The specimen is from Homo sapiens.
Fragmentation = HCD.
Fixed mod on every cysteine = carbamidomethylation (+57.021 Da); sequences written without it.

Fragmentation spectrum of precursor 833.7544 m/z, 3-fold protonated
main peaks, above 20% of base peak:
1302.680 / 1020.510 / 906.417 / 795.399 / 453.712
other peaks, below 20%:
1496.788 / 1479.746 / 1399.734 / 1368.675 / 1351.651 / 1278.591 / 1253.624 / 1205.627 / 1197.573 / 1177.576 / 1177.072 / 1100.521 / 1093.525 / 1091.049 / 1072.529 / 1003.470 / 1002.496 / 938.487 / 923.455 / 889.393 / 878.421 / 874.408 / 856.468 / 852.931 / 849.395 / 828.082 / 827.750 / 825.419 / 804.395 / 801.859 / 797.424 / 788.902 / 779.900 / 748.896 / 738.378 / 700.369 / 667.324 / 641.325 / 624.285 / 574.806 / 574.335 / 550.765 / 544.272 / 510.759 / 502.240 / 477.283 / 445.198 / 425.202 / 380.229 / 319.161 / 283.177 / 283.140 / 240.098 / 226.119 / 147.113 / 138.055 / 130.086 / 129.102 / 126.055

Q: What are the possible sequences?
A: [-17.0265]-QQGGNRPQGPPPPGKPQGPPPQGDK 0.99

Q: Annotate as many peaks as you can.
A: 129.10 y1-H2O; 130.09 y1-NH3; 147.11 y1; 226.12 internal-PQ; 240.10 b2; 283.14 internal-PQG; 283.18 internal-PGK; 319.16 y3; 380.23 internal-PPGK; 425.20 b8++; 445.20 b9-NH3++; 453.71 b9++; 477.28 internal-PPPGK; 502.24 b10++; 510.76 y10++; 544.27 y5; 550.77 b11++; 574.34 internal-PPPPGK; 574.81 y11++; 624.29 b6; 641.33 y6; 667.32 b14-H2O++; 700.37 y14++; 738.38 y7; 748.90 y15++; 779.90 b16-H2O++; 788.90 b16++; 795.40 y8; 797.42 y16++; 827.75 prec-H2O+++; 828.08 prec-NH3+++; 849.40 b8; 852.93 b17++; 878.42 a9; 889.39 b9-NH3; 906.42 b9; 923.46 y9; 938.49 y19++; 1002.50 y10-H2O; 1003.47 b10; 1020.51 y10; 1072.53 a11; 1091.05 b22++; 1100.52 b11; 1177.07 b24++; 1177.58 b24++ iso1; 1197.57 b12; 1205.63 y12; 1302.68 y13; 1351.65 b14; 1399.73 y14; 1479.75 b15; 1496.79 y15

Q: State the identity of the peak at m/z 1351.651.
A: m/z: 1351.651 | Ion: b14 | Description: the first 14 residues (QQGGNRPQGPPPPG), charge 1+

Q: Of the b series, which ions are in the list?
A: b2, b6, b8, b9, b10, b11, b12, b14, b15, b16, b17, b22 and b24.

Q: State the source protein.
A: Basic salivary proline-rich protein 1 (PRB1, P04280), residues 245 to 269.

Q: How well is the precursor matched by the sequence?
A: The error is 0.0 ppm, given a calculated m/z of 833.7544.